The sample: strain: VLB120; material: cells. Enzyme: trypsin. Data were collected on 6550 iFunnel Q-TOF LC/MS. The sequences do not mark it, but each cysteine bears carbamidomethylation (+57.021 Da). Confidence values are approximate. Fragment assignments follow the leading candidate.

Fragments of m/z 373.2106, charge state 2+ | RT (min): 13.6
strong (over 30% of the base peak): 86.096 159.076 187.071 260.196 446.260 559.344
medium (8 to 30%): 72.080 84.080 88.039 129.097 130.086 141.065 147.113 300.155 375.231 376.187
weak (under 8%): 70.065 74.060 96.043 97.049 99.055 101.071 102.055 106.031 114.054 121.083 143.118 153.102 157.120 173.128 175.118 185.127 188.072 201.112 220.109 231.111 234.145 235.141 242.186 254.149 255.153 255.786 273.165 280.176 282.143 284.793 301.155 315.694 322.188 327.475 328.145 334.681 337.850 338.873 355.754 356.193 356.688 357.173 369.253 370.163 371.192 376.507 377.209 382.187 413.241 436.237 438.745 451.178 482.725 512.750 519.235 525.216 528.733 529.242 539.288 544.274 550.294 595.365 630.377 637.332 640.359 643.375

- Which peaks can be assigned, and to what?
  147.113 = y1+, 260.196 = y2+, 446.260 = y4+, 559.344 = y5+, 280.176 = y5++, 630.377 = y6+, 315.694 = y6++, 187.071 = b2+, 300.155 = b3+, 371.192 = b4+, 130.086 = y1-NH3+, 242.186 = y2-H2O+, 282.143 = b3-H2O+, 88.039 = a1+, 159.076 = a2+, 185.127 = AL internal, 413.241 = LADL internal, 84.080 = imm K-NH3, 86.096 = imm L/I, 188.072 = b2+ iso1

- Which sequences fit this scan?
  DALADLK (very likely, 90%)

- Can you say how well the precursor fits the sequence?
  We calculate m/z 373.2082, so the error is +6.5 ppm.